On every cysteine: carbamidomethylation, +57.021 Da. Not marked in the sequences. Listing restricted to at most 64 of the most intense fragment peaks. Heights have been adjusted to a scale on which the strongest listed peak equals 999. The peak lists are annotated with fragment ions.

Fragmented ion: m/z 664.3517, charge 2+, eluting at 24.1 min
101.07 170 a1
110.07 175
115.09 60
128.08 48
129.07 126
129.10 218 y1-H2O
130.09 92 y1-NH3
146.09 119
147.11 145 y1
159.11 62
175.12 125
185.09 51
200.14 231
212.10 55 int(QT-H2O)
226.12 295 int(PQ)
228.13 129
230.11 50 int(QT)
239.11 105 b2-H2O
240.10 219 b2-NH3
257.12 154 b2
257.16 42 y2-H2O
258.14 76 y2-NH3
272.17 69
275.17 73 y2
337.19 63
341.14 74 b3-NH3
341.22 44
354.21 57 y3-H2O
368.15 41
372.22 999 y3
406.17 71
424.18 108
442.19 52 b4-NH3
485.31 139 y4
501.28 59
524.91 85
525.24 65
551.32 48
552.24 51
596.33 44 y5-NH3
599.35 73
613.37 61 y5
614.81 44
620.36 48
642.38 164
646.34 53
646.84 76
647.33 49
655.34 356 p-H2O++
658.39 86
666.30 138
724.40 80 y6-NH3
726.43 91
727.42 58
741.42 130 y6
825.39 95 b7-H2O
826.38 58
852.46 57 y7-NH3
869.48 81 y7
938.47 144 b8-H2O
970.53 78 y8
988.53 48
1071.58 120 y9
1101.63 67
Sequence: QQTTQQQLPQK
How sure: 0.99
Calculated mass: 1326.6892 Da; Precursor error: -0.2 ppm; Matched intensity: 60%; Backbone bonds with an ion: 9 of 10; Precursor neutral mass: 1326.689 Da; Order not fixed by the main ion series: none

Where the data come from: Organism: Homo sapiens. The peptide ions were fragmented by HCD.